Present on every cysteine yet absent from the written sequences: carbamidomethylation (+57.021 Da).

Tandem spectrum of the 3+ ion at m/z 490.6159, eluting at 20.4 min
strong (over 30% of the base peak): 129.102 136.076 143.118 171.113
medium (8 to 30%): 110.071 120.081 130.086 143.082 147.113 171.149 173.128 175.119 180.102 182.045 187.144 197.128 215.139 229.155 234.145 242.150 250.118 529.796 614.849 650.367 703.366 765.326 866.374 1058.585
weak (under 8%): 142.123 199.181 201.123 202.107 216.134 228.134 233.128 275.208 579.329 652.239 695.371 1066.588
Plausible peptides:
1. AVAAVPSREELLSK | 0.90
Modifications: none
Mass error: +0.6 ppm
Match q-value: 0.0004
Protein match: Large ribosomal subunit protein uL10 (rplJ, C7G6S3)
Protein positions: 124-137
Species: Roseburia intestinalis
Peak identities: 147.113 -> y1+; 234.145 -> y2+; 1058.585 -> y9+; 529.796 -> y9++; 579.329 -> y10++; 614.849 -> y11++; 650.367 -> y12++; 171.113 -> b2+; 242.150 -> b3+; 129.102 -> y1-H2O+; 130.086 -> y1-NH3+; 216.134 -> y2-H2O+; 143.118 -> a2+; 143.082 -> int. AA; 173.128 -> int. LS-CO; 197.128 -> int. VP; 201.123 -> int. LS

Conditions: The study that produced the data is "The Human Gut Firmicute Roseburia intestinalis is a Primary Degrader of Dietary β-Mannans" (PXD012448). Sample species: Roseburia intestinalis L1-82. Recorded for this sample: strain: L1-82; genome: PRJNA30005; medium: YCFA with 0.5% acetylated galactoglucomannan; time: mid-exponential phase. Cleavage enzyme: trypsin. For these measurements the instrument was Q Exactive and fragmentation was done by HCD.